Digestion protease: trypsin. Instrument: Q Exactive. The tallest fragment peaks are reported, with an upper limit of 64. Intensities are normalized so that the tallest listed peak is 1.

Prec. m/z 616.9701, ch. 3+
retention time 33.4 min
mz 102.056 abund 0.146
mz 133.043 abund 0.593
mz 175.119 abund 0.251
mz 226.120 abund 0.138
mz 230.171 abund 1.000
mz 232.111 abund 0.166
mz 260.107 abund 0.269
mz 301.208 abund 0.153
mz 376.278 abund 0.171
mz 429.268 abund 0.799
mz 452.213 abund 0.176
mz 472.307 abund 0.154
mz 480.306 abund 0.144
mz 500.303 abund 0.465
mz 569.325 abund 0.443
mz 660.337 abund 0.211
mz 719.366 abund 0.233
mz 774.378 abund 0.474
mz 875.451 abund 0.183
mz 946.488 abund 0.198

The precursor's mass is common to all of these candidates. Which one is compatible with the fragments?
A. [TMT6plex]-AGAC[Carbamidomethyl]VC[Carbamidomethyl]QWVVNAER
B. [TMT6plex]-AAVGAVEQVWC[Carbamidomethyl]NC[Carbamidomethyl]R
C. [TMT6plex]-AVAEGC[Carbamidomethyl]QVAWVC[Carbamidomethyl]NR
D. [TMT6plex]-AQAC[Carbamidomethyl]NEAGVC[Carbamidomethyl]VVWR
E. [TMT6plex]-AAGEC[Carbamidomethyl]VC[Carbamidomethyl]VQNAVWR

D - [TMT6plex]-AQAC[Carbamidomethyl]NEAGVC[Carbamidomethyl]VVWR. Matches (b and y ions) = 3 for A, 2 for B, 2 for C, 9 for D and 3 for E.

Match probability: 0.99
Marked peaks:
immonium E	102.056
immonium C(cam)	133.043
y1	175.119
whole tag	230.171
internal VC[Carbamidomethyl]-28	232.111
internal VC[Carbamidomethyl]	260.107
b1	301.208
b2	429.268
a3	472.307
b3	500.303
b4	660.337
y5	719.366
b5	774.378
y7	875.451
y8	946.488